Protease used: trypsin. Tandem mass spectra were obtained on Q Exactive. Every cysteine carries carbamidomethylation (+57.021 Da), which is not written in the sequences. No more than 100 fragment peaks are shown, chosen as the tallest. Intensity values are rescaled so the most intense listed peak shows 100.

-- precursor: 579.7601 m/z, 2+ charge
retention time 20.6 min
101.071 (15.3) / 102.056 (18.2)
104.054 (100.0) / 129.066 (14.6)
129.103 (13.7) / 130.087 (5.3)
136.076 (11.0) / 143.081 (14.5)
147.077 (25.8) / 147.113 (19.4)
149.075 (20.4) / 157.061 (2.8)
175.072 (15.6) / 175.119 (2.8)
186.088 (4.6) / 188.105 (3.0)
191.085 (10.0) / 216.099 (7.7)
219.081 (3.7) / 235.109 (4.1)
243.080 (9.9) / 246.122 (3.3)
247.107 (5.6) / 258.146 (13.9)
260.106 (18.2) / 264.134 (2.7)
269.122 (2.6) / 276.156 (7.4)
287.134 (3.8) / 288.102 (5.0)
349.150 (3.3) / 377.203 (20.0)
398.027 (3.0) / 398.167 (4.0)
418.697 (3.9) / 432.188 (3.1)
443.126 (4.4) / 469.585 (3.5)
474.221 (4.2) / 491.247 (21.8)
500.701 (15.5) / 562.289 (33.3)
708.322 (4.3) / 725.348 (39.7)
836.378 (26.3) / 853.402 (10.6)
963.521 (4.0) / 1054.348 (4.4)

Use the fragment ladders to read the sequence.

With m/z 579.7601 and charge 2+, the precursor has a neutral mass of 1157.506 Da.

Here is the y series, read from the C-terminus and starting from water plus a proton (19.018):
y1 147.113: +128.095 = K
y2 276.156: +129.043 = E
y3 377.203: +101.047 = T
y4 491.247: +114.044 = N
y5 562.289: +71.042 = A
y6 725.348: +163.059 = Y
y7 853.402: +128.054 = Q
Delta mass, final y ion to intact peptide (MH+): 305.11 = a gap, not read here

The steps fix {305.11}QYANTEK, where a mass stands for residues that they leave open.

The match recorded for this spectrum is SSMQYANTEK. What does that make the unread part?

305.11 Da is SSM, whose residues add up to 305.105.
The peptide's calculated mass is 1157.502 Da.

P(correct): 99%
Matched peaks:
* 104.054 = immonium M
* 725.348 = y_6
* 562.289 = y_5
* 836.378 = y_7-NH3
* 147.077 = a_2
* 491.247 = y_4
* 377.203 = y_3
* 147.113 = y_1
* 260.106 = int MQ
* 102.056 = immonium E
* 175.072 = b_2
* 101.071 = immonium Q
* 258.146 = y_2-H2O
* 129.103 = y_1-H2O
* 136.076 = immonium Y
* 853.402 = y_7
* 191.085 = int SM-CO
* 216.099 = int NT
* 276.156 = y_2
* 130.087 = y_1-NH3
* 288.102 = b_3-H2O
* 186.088 = int AN
* 708.322 = y_6-NH3
* 474.221 = y_4-NH3
* 235.109 = int YA
* 418.697 = y_7-NH3++
* 287.134 = int ANT
* 219.081 = int SM
* 349.150 = int YAN
* 157.061 = b_2-H2O